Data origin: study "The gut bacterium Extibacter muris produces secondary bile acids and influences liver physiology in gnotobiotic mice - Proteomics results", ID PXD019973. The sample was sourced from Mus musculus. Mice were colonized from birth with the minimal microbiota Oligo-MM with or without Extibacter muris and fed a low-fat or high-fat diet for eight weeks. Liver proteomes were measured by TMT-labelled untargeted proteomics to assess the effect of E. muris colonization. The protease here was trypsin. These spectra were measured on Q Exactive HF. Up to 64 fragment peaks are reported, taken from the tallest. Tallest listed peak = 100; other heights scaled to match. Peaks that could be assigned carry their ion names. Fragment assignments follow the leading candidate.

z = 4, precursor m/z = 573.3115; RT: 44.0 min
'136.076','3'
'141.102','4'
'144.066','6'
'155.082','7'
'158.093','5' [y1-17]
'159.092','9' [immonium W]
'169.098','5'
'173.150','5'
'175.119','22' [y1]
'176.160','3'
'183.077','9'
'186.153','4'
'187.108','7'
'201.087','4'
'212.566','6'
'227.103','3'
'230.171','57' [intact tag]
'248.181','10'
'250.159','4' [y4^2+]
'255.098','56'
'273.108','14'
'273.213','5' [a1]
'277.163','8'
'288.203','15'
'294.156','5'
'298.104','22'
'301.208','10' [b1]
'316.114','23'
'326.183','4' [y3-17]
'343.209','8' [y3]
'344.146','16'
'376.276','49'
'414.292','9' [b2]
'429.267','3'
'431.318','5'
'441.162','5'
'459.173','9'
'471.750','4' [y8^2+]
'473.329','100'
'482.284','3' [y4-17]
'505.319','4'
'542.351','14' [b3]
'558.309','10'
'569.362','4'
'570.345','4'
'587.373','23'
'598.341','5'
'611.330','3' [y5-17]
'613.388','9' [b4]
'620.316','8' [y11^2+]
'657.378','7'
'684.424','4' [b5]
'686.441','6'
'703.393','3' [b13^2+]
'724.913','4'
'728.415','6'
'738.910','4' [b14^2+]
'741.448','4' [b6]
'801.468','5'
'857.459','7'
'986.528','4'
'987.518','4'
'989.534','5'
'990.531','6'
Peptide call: [TMT6plex]-ALQAAGPGRPAEGAWERPAR
Confidence in the match: very likely
Formula: C97[13C]4H161N32[15N]O28; Theoretical neutral mass: 2289.2293 Da; Precursor mass error: -5.4 ppm; Intensity explained: 27%; Backbone bonds with an ion: 13 of 19; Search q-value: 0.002; Protein match: C2orf72-like C-terminal domain-containing protein (2810459M11Rik, B7ZMV2); Observed mass: 2289.217 Da